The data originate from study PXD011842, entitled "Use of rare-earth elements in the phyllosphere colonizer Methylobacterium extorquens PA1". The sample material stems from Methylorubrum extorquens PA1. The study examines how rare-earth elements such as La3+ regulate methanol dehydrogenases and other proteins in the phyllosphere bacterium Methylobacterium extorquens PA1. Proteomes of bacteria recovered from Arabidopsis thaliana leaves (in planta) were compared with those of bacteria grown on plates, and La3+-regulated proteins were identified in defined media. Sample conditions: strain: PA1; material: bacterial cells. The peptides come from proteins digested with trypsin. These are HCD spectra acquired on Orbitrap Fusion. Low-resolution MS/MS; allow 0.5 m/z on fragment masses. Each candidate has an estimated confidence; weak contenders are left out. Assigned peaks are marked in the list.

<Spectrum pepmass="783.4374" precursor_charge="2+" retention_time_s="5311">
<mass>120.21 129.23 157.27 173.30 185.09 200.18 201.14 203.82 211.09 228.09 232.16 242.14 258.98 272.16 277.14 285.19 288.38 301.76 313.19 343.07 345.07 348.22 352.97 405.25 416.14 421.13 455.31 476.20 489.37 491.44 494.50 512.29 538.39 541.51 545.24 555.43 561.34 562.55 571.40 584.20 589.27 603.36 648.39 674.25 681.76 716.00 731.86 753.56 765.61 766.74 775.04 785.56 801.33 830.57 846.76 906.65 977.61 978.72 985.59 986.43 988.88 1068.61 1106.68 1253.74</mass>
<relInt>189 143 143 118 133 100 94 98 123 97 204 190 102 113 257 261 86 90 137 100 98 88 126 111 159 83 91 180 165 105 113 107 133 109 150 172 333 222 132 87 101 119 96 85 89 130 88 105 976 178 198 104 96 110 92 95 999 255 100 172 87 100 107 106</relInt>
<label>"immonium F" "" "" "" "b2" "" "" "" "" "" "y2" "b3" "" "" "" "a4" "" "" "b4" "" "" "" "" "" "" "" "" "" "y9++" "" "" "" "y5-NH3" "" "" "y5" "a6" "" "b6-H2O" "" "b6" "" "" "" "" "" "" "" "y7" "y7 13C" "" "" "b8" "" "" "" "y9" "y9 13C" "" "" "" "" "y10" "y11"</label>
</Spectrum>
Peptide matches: {"ALGAFEPDPLPIIGR": "99%"}
PTMs: none
Molecular formula: C73H116N18O20
Mass error: -0.7 ppm
Cleavages seen: 8 of 14
Precursor neutral mass: 1564.860 Da